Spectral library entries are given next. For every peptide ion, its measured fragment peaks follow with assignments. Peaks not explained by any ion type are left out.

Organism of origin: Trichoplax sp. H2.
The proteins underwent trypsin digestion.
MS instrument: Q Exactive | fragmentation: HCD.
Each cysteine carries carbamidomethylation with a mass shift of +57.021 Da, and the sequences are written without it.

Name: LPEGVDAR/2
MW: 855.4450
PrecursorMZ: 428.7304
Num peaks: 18
70.066 63 imm. P
72.081 37 imm. V
84.045 12 imm. E-H2O
86.097 100 imm. L/I
102.055 6 imm. E
112.087 3 imm. R-NH3
158.093 3 y1-NH3
175.119 18 y1
183.149 6 a2
199.107 11 int(PE-CO)
211.144 2 b2
227.102 10 int(PE)
246.156 37 y2
361.181 2 y3
363.180 2 y7-H2O(2+)
372.186 52 y7(2+)
517.273 17 y5
646.310 8 y6
Estimated probability: 98%

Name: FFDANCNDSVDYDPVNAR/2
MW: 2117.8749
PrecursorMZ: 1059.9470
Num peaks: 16
175.119 6 y1
246.156 5 y2
267.150 16 a2
295.143 4 b2
311.169 4 int(PVN)
343.170 3 y3-NH3
360.199 7 y3
410.171 21 b3
556.320 100 y5
671.344 11 y6
834.409 5 y7
949.435 20 y8
1048.495 4 y9
1049.504 5 y9 isotope
1135.540 15 y10
1364.616 4 y12
Estimated probability: 99%

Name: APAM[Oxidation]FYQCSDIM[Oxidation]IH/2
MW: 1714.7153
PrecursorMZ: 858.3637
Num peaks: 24
136.075 5 imm. Y
141.102 23 a2
156.077 100 y1
169.097 29 b2
219.080 5 int(AM[Oxidation])
222.123 5 b3-H2O
240.134 19 b3
269.160 30 y2
316.131 18 int(PAM[Oxidation])
323.173 4 b4-CH4SO
352.200 7 y3-CH4SO
366.149 6 int(AM[Oxidation]F)
387.169 23 b4
416.194 24 y3
506.244 8 a5
529.279 8 y4
534.240 9 b5
633.299 7 b6-CH4SO
697.300 7 b6
826.363 10 precursor-CH4SO(2+)
891.369 10 y7
1001.423 6 y8-H2O
1182.488 7 y9
1265.559 5 y10-CH4SO
Estimated probability: 99%

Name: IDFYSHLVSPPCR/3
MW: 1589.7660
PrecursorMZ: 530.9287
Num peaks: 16
110.071 31 imm. H
120.081 100 imm. F
133.042 5 imm. C(cam)
136.075 32 imm. Y
175.119 33 y1
187.107 4 int(VS)
201.123 35 a2
225.098 6 int(SH)
229.118 20 b2
251.148 4 int(HL)
432.201 6 y3
529.249 27 y4
616.286 30 y5
681.832 7 y11(2+)
715.354 32 y6
965.487 5 y8
Estimated probability: 99%